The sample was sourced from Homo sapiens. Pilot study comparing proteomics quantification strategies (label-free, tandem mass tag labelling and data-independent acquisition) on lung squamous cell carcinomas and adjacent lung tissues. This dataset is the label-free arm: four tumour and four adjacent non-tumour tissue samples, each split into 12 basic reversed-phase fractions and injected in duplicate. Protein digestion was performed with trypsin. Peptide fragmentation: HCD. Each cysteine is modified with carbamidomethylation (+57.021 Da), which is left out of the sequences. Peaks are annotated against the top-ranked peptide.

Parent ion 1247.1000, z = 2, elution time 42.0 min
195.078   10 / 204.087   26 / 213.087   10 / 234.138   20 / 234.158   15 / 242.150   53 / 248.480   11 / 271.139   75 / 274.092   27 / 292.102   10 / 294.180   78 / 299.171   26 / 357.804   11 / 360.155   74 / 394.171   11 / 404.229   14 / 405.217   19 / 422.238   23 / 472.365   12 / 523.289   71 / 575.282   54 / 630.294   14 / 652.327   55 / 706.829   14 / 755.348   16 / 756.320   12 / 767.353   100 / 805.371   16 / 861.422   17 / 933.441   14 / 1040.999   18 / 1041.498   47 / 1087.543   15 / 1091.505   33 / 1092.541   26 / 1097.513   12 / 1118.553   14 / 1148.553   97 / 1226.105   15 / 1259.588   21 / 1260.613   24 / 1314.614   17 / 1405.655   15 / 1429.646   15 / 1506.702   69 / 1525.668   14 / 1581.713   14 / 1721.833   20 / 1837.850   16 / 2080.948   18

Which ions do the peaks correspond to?
- b2, 242.150
- internal-VGN, 271.139
- y2, 294.180
- b3, 299.171
- internal-PFD, 360.155
- y3-H2O, 404.229
- y3-NH3, 405.217
- y3, 422.238
- y4, 523.289
- internal-PFDSK, 575.282
- y11-NH3(2+), 630.294
- y5, 652.327
- y6, 767.353
- y15(2+), 861.422
- y18(2+), 1040.999
- b20-H2O(2+), 1091.505
- y10, 1148.553
- y11-NH3, 1259.588
- y12, 1405.655
- y13, 1506.702
- y15, 1721.833

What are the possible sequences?
[Carbamyl]-VVGNPFDSKTEQGPQVDETQFK
Reliability: 0.99

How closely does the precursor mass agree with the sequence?
Taking 1247.0982 as the calculated m/z, the error equals +1.4 ppm.

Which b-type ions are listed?
b2 and b3.

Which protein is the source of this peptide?
Aldehyde dehydrogenase, mitochondrial (ALDH2, P05091), residues 347 to 368.

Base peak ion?
The m/z 767.353 peak is y6, meaning the last 6 residues (DETQFK), charge 1+.